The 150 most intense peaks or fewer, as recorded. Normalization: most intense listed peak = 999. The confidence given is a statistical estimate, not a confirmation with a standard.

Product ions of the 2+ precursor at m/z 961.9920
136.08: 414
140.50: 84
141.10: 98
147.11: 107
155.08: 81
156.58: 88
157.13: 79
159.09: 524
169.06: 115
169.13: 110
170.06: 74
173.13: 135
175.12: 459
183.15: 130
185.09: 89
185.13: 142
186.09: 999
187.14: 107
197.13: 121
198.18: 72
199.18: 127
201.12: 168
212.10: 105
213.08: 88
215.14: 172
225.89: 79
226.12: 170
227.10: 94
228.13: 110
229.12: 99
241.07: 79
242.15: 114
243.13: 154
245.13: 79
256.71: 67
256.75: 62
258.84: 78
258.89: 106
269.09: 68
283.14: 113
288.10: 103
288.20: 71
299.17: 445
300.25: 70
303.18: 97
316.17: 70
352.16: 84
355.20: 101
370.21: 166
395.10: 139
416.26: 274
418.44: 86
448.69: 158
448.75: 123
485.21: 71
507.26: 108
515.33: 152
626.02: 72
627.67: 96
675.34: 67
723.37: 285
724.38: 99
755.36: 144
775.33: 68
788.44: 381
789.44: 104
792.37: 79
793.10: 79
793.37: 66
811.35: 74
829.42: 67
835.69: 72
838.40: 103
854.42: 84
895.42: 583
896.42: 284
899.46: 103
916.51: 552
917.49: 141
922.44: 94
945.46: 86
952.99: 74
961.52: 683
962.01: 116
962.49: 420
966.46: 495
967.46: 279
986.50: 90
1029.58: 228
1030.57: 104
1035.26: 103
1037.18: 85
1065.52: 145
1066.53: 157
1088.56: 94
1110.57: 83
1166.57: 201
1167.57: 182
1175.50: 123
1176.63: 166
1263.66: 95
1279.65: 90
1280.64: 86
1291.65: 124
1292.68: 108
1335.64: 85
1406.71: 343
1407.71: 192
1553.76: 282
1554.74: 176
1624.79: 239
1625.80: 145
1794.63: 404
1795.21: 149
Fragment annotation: 175.12 is y1 +R, 303.18 is y2 +Q, 416.26 is y3 +L, 515.33 is y4 +V, 788.44 is y7 +GCI, 916.51 is y8 +Q, 1029.58 is y9 +I, 1176.63 is y10 +F, 1291.65 is y11 +D, 1406.71 is y12 +D, 1553.76 is y13 +F, 1624.79 is y14 +A, 186.09 is b2 +GQ, 299.17 is b3 +I, 370.21 is b4 +A, 899.46 is y8-NH3, 169.06 is b2-NH3, 952.99 is prec-H2O²⁺, 316.17 is int. CIV, 789.44 is y7 M+1, 1030.57 is y9 M+1, 1407.71 is y12 M+1, 1625.80 is y14 M+1
Suggested sequence: GQIAFDDFIQGCIVLQR (confidence 0.99)
Chemical formula: C86H135N23O25S
Precursor mass error: -1.3 ppm
Cleavages seen: 13 of 16
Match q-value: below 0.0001
Source protein: Programmed cell death protein 6 (PDCD6, O75340)
Location: 144-160
Residues whose order the peaks leave open: G1-Q2, G11-I13

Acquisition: Sample origin: Homo sapiens. The sample was digested using trypsin. Mass spectrometer Q Exactive HF-X, fragmentation HCD.